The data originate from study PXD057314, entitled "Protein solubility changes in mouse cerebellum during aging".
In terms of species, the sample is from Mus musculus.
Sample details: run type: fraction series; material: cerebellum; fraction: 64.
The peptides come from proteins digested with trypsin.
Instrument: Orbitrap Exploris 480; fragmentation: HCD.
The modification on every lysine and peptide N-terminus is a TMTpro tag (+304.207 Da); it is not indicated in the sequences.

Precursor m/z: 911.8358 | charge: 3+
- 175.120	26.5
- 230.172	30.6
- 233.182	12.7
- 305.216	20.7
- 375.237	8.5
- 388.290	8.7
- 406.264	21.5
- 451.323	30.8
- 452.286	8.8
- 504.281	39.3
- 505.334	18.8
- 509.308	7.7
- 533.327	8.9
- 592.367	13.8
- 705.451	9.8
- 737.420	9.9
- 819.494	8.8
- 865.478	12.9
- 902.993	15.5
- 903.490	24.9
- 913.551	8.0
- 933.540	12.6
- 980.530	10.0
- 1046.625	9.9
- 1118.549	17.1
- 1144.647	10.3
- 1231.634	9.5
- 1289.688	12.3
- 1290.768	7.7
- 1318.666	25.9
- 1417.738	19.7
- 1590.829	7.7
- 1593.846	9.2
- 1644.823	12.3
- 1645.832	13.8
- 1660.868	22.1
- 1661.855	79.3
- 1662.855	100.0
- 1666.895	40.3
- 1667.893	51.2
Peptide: FGVEQPEGDEDLTKEK (fairly confident)
Mods: only the fixed ones | Chemical formula: C102[13C]21H196N22[15N]6O40 | Calculated mass: 2732.4690 Da | Mass error: +6.0 ppm | Matched intensity: 11% | Cleavages seen: 5 of 15 | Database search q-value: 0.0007 | Protein: DNA-directed RNA polymerase II subunit RPB1 (Polr2a, P08775) | Precursor neutral mass: 2732.486 Da
Ions assigned: 305.216: tag ion, 451.323: y1, 452.286: b1, 509.308: b2, 737.420: b4, 865.478: b5
Probable second peptide in the scan: TVSLNNLSADEVTR, charge 2, m/z 912.00; its peaks: 175.120: y1, 375.237: y3, 504.281: y4, 505.334: b2, 592.367: b3, 705.451: b4, 819.494: b5, 933.540: b6, 1046.625: b7, 1118.549: y10, 1231.634: y11, 1318.666: y12, 1417.738: y13